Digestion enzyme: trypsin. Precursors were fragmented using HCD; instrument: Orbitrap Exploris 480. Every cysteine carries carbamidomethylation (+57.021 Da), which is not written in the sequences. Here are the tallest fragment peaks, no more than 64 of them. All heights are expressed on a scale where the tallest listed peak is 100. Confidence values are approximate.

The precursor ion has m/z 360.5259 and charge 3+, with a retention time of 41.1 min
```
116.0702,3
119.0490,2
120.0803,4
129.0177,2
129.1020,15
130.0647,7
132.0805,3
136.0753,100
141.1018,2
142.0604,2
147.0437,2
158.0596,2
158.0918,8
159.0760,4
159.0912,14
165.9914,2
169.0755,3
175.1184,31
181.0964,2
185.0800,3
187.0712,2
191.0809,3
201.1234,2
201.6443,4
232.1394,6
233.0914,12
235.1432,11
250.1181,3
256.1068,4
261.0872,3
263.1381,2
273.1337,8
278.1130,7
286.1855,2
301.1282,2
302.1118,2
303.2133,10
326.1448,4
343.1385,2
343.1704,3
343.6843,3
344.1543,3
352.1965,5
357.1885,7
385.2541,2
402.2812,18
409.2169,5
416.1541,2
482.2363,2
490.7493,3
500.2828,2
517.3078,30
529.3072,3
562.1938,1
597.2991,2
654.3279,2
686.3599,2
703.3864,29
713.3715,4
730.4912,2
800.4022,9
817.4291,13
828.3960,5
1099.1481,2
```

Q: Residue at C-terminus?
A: Arginine, i.e. R.

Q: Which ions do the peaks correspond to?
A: y1 at 175.1184; y2 at 303.2133; y3 at 402.2812; y3++ at 201.6443; y4 at 517.3078; y5 at 703.3864; y5++ at 352.1965; y6 at 817.4291; y6++ at 409.2169; y7++ at 490.7493; b2 at 263.1381; y1-NH3 at 158.0918; y2-NH3 at 286.1855; y3-NH3 at 385.2541; y4-NH3 at 500.2828; y5-NH3 at 686.3599; y5-NH3++ at 343.6843; y6-NH3 at 800.4022; y7-NH3++ at 482.2363; a2 at 235.1432; internal YN-CO at 250.1181; internal NW-CO at 273.1337; internal YN at 278.1130; internal NW at 301.1282; internal WD at 302.1118; internal NWD at 416.1541; Imm-Y at 136.0753; Imm-W at 159.0912

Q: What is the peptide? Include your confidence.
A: VYNWDVKR
Estimated probability: 99%

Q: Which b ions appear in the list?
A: b2.

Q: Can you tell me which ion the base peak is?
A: m/z 136.0753 is labelled Imm-Y, which refers to the immonium ion of tyrosine.

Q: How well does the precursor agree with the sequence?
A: Computed m/z 360.5259, giving -0.1 ppm error.